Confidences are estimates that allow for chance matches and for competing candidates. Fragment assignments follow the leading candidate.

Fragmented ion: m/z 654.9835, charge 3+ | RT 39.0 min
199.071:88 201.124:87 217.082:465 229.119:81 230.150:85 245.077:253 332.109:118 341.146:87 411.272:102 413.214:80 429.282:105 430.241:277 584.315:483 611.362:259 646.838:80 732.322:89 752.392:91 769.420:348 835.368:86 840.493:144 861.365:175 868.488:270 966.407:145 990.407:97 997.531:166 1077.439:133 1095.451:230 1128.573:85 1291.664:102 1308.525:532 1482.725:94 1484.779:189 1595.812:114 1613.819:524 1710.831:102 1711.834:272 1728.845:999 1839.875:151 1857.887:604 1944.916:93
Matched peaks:
y7 835.37
y8 +M 966.41
y9 +E 1095.45
b2 +KT 230.15
b4 +KA 429.28
b7 +PQD 769.42
b8 +V 868.49
b9 +E 997.53
b10 +M 1128.57
b13 +KDL 1484.78
b14 +E 1613.82
b15 +D 1728.85
b16 +E 1857.89
y2-H2O 217.08
y3-H2O 332.11
y9-H2O 1077.44
b4-H2O 411.27
b7-NH3 752.39
b14-H2O 1595.81
b15-H2O 1710.83
b15-NH3 1711.83
b16-H2O 1839.88
a8 840.49
int. VE-CO 201.12
int. VE 229.12
int. ED 245.08
int. PQD 341.15
Rank 1: KTKAPQDVEMKDLEDES (99%)
Mods: none | Monoisotopic mass: 1961.9252 Da | Intensity explained: 71% | Backbone bonds with an ion: 10 of 16 | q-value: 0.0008 | Organism: Homo sapiens | Measured neutral mass: 1961.929 Da

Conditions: The study covers Homo sapiens and Human immunodeficiency virus 1. Recorded for this sample: strain: CD4.221-C*12:02; material: B lymphoblastoid cells; treatment: HIV-1 NL4-3 PolV472A infection; genotype: virus Pol V472A mutant; time: 3 days post infection; extract: HLA class I peptides (W6/32 immunoprecipitation); fraction: odd fraction pool. The peptides were analyzed without enzymatic digestion. Which instrument? Q Exactive HF.